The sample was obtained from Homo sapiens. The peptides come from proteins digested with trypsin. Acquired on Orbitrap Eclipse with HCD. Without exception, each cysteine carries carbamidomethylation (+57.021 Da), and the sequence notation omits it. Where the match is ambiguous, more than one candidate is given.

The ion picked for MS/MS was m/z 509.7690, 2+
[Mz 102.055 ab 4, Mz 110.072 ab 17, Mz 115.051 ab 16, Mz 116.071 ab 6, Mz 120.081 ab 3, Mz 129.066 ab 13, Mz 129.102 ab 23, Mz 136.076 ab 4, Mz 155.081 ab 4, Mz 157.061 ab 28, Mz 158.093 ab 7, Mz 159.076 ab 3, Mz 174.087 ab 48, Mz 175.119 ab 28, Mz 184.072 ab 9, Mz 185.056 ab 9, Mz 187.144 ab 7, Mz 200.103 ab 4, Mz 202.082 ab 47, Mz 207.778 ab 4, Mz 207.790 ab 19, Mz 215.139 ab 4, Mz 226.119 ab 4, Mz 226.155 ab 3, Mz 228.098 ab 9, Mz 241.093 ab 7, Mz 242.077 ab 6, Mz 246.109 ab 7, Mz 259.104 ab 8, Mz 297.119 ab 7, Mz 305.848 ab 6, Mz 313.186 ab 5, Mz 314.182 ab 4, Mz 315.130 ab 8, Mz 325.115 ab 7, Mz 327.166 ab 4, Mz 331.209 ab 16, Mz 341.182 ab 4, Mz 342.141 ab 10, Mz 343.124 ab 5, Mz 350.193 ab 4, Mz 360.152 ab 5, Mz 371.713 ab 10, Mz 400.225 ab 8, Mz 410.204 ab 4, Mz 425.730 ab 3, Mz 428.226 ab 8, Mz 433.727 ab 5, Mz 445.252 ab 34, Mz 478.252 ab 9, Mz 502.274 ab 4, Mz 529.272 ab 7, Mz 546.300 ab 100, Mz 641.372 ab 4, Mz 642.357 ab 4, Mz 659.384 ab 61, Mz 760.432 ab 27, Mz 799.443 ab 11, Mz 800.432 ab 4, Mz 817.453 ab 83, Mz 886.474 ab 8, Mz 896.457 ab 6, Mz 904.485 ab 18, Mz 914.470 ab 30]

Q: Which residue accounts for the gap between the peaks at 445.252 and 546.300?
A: Measured gap 101.048 versus residue mass 101.048: a match to threonine (T).

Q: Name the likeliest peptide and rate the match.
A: NSGTLTNGVR
Match confidence: 99%

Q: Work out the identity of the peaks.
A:
158.093 y1-17
159.076 GT internal
174.087 a2
175.119 y1
184.072 b2-18
185.056 b2-17
187.144 TL-28 internal
202.082 b2
215.139 TL internal
228.098 SGT-18 internal
241.093 b3-18
242.077 b3-17
246.109 SGT internal
259.104 b3
314.182 y3-17
331.209 y3
342.141 b4-18
343.124 b4-17
360.152 b4
371.713 y7-18(2+)
400.225 y8-18(2+)
428.226 y4-17
445.252 y4
529.272 y5-17
546.300 y5
641.372 y6-18
642.357 y6-17
659.384 y6
760.432 y7
799.443 y8-18
800.432 y8-17
817.453 y8
886.474 y9-18
904.485 y9

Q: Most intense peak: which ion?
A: m/z 546.300 is labelled y5, which refers to the last 5 residues (TNGVR), charge 1+.

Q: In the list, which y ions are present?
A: y1, y3, y4, y5, y6, y7, y8 and y9.

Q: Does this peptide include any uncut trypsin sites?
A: No site was missed.

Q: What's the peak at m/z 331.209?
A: m/z 331.209 is due to y3, that is, the last 3 residues (GVR), charge 1+.